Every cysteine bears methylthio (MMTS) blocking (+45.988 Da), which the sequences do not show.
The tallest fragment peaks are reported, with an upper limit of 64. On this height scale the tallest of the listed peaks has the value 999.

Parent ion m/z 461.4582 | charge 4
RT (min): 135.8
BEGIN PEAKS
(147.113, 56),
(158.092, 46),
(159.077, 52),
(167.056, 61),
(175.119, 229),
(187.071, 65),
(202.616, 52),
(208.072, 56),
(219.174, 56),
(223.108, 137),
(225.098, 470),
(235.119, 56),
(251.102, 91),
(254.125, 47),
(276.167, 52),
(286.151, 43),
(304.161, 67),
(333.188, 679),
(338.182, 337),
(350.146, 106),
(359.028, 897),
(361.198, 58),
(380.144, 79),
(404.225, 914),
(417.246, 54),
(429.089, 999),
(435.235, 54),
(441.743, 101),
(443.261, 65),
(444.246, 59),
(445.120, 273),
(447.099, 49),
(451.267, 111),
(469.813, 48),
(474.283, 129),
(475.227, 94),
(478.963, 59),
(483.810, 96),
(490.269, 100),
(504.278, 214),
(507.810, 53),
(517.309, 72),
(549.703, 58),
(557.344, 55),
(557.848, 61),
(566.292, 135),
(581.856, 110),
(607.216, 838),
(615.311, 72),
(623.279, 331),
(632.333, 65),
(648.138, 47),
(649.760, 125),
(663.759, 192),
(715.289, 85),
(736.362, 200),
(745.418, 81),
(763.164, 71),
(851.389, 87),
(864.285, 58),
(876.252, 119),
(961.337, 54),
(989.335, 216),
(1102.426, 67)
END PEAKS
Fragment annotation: 175.119 is y1, 276.167 is y2, 333.188 is y3, 404.225 is y4, 202.616 is y4 2+, 517.309 is y5, 745.418 is y7, 441.743 is y8 2+, 490.269 is y9 2+, 225.098 is b2, 338.182 is b3, 451.267 is b4, 566.292 is b5, 715.289 is b6, 864.285 is b7, 961.337 is b8, 549.703 is b9 2+, 607.216 is b10 2+, 663.759 is b11 2+, 158.092 is y1-NH3, 159.077 is int(GT), 235.119 is int(PH), 350.146 is int(PHD)
Peptide: SHLLDCCPHDILAGTR [very high, 99%]
Precursor mass error: -0.4 ppm
Matched intensity: 47%
Bond coverage: 14 of 15
Species: Mus musculus
Measured neutral mass: 1841.804 Da
Order taken from the database: S1-H2

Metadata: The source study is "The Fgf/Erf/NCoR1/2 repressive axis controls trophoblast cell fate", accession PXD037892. The specimen is from Mus musculus. The sample: strain: TSGFP trophoblast stem cell line; material: trophoblast stem cells; genotype: Tbl1x-3xFlag overexpression; treatment: PD0325901; dose: 3 µM; extract: anti-FLAG co-immunoprecipitation of nuclear extract, on-bead digest; method: Orbitrap Fusion Lumos. Protease for the digest: trypsin. The experiment used HCD for fragmentation.